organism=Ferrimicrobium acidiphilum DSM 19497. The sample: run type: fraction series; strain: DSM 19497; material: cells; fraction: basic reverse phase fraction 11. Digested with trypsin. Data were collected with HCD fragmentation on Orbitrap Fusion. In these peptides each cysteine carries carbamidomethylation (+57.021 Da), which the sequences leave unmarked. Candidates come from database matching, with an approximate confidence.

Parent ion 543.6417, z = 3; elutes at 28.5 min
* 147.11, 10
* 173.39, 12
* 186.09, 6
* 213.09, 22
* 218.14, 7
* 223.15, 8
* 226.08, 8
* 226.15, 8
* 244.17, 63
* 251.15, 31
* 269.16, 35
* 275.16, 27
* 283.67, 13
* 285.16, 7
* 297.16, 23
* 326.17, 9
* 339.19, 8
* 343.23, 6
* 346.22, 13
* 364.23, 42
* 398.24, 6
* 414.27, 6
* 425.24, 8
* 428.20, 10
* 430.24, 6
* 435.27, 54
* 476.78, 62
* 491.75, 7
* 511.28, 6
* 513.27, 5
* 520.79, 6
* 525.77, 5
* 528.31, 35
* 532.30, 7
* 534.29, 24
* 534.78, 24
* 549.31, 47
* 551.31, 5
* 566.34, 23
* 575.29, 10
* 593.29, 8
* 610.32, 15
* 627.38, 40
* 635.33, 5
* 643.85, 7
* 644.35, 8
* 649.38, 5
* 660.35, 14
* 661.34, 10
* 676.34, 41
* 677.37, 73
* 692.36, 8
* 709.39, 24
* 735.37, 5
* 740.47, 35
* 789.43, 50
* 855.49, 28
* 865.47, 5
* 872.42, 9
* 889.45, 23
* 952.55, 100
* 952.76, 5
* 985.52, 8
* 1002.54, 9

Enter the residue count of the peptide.
It has 15 residues.

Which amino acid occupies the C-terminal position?
K, that is, lysine.

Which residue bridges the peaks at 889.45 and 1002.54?
The distance between the peaks is 113.09, which fits the residue mass of leucine or isoleucine (L/I), 113.08.

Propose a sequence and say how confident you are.
HLLANQPDLVNAVPK (confident)

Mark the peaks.
147.11 [y1], 186.09 [internal AN], 213.09 [internal PD], 218.14 [b4^2], 223.15 [a2], 226.15 [y2-H2O], 244.17 [y2], 251.15 [b2], 275.16 [b5^2], 285.16 [internal VNA], 326.17 [internal PDL], 339.19 [b6^2], 343.23 [y3], 346.22 [b3-H2O], 364.23 [b3], 398.24 [internal LVNA], 414.27 [y4], 425.24 [internal PDLV], 435.27 [b4], 476.78 [y9^2], 528.31 [y5], 549.31 [b5], 551.31 [b10^2], 610.32 [internal PDLVNA], 627.38 [y6], 635.33 [b12-NH3^2], 643.85 [b12^2], 644.35 [b12^2 M+1], 649.38 [a6], 660.35 [b6-NH3], 677.37 [b6], 740.47 [y7], 855.49 [y8], 872.42 [b8-NH3], 889.45 [b8], 952.55 [y9], 985.52 [b9-NH3], 1002.54 [b9]

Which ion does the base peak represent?
That peak, m/z 952.55, is y9: the last 9 residues (PDLVNAVPK), charge 1+.

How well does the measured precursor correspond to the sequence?
That is an error of -0.8 ppm, since the calculated m/z is 543.6421.

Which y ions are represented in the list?
y1, y2, y3, y4, y5, y6, y7, y8 and y9.